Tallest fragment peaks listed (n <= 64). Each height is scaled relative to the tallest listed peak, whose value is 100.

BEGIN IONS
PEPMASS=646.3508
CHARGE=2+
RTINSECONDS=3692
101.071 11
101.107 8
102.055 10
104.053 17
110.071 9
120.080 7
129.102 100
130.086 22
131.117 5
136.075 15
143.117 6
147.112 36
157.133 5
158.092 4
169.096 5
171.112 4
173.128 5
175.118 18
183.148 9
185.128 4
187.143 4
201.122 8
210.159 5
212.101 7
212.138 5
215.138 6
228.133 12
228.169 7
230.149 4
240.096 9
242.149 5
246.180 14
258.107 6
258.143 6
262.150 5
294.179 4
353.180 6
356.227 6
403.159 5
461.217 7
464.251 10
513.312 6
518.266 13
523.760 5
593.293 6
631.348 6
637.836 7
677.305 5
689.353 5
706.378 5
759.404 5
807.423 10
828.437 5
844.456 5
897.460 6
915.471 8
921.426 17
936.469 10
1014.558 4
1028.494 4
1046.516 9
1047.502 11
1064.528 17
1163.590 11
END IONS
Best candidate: KVQETLESMVK
Match confidence: high
Not ruled out: -
Elemental formula: C55H98N14O19S | Calculated mass: 1290.6853 Da | Mass error: +1.3 ppm | Protein: 5'-nucleotidase (NT5C3B, A0A671XPD1) | Location: 24-34 | Precursor neutral mass: 1290.687 Da | Residues whose order the peaks leave open: none
Fragment annotation: 101.07 = imm Q; 101.11 = a1; 102.06 = imm E; 104.05 = imm M; 129.10 = y1-H2O; 130.09 = y1-NH3; 147.11 = y1; 210.16 = b2-H2O; 228.17 = b2; 246.18 = y2; 356.23 = b3; 464.25 = y4; 523.76 = b9 2+; 593.29 = y5; 637.84 = precursor-NH3 2+; 689.35 = y6-NH3; 706.38 = y6; 807.42 = y7; 828.44 = b7; 897.46 = b8-H2O; 915.47 = b8; 936.47 = y8; 1028.49 = b9-H2O; 1046.52 = b9; 1047.50 = y9-NH3; 1064.53 = y9; 1163.59 = y10

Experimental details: The sample was taken from Sparus aurata. Sample details: material: skin mucus; treatment: hypoxia. Digestion protease: trypsin. Instrument used: Q Exactive.